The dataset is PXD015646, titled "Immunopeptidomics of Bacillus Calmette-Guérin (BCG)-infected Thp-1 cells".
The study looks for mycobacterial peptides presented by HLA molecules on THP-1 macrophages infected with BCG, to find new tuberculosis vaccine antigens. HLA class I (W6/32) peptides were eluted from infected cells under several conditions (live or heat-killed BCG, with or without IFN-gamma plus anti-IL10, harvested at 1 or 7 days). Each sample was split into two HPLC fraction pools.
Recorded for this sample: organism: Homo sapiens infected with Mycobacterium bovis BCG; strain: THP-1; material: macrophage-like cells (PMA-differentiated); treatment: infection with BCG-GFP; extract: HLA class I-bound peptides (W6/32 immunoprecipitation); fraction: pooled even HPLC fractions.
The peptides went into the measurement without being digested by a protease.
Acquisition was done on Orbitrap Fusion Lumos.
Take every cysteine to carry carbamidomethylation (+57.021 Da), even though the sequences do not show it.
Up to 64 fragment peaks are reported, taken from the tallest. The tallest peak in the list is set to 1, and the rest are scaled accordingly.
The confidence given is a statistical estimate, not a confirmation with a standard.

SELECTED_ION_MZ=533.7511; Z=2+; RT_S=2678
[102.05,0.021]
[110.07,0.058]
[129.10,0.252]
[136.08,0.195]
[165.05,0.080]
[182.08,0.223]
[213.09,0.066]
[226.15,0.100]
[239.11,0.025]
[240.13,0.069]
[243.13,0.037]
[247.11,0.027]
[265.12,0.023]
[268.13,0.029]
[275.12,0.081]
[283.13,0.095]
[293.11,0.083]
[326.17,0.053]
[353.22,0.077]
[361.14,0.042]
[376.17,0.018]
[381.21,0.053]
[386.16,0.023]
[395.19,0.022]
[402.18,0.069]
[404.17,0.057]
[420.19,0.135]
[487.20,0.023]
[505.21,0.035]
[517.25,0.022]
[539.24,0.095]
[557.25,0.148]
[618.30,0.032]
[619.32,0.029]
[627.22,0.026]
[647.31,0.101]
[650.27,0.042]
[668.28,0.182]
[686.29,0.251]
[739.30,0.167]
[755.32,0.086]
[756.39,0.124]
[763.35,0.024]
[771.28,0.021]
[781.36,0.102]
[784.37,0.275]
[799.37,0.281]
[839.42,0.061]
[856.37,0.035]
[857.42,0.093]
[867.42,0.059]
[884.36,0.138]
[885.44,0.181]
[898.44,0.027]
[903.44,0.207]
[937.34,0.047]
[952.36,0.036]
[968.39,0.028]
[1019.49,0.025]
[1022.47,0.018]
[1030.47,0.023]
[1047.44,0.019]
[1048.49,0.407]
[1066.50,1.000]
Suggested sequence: [Gln->pyro-Glu]-QGVLEHHTY (99%)
Mods: cyclisation to pyroglutamate on the N-terminus; Calculated mass: 1065.4880 Da; Precursor error: -0.3 ppm; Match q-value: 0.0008; Source protein: GPI-anchor transamidase component GPAA1 (GPAA1, O43292)
What each peak is: 182.08 -> y1, 283.13 -> y2, 420.19 -> y3, 557.25 -> y4, 686.29 -> y5, 799.37 -> y6, 898.44 -> y7, 268.13 -> b3, 381.21 -> b4, 647.31 -> b6, 784.37 -> b7, 265.12 -> y2-H2O, 402.18 -> y3-H2O, 539.24 -> y4-H2O, 668.28 -> y5-H2O, 781.36 -> y6-H2O, 867.42 -> b8-H2O, 240.13 -> a3, 353.22 -> a4, 619.32 -> a6, 1066.50 -> parent, 239.11 -> HT internal, 243.13 -> LE internal, 275.12 -> HH internal, 376.17 -> HHT internal, 386.16 -> EHH-H2O internal, 404.17 -> EHH internal, 505.21 -> EHHT internal, 517.25 -> LEHH internal, 102.05 -> immonium E, 110.07 -> immonium H, 136.08 -> immonium Y